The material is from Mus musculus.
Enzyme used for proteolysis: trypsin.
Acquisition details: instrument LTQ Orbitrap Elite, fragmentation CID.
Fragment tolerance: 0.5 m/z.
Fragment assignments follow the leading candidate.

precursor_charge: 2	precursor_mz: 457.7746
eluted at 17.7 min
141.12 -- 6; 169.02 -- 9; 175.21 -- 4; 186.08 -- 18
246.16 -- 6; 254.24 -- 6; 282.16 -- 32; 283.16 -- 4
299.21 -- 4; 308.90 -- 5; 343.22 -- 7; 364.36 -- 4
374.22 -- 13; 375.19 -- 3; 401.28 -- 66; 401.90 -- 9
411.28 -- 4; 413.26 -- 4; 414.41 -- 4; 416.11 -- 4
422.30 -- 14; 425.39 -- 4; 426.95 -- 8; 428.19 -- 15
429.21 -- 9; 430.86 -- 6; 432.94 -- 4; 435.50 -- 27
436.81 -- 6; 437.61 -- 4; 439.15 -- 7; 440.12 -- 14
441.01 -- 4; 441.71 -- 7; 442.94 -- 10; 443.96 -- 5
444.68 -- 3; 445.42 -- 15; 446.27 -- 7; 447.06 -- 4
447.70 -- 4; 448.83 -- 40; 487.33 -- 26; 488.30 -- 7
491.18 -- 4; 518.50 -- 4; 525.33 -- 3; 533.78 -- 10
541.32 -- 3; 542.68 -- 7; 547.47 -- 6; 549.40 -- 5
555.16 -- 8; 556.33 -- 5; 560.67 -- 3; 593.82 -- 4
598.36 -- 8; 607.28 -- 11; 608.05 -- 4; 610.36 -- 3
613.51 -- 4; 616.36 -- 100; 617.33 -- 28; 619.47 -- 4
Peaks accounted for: y1 = 175.21; y2 = 246.16; b2-NH3 = 282.16; b2 = 299.21; y3 = 374.22; y3 iso1 = 375.19; y6^2+ = 401.28; b3-NH3 = 411.28; b3 = 428.19; parent-H2O^2+ = 448.83; y4 = 487.33; y4 iso1 = 488.30; b4 = 541.32; y5-H2O = 598.36; y5 = 616.36; y5 iso1 = 617.33
Interpretation: IK[Carbamidomethyl]ELQAR - 45%; or LK[Carbamidomethyl]ELQAR - 45%
Mass alone cannot separate the I and L versions.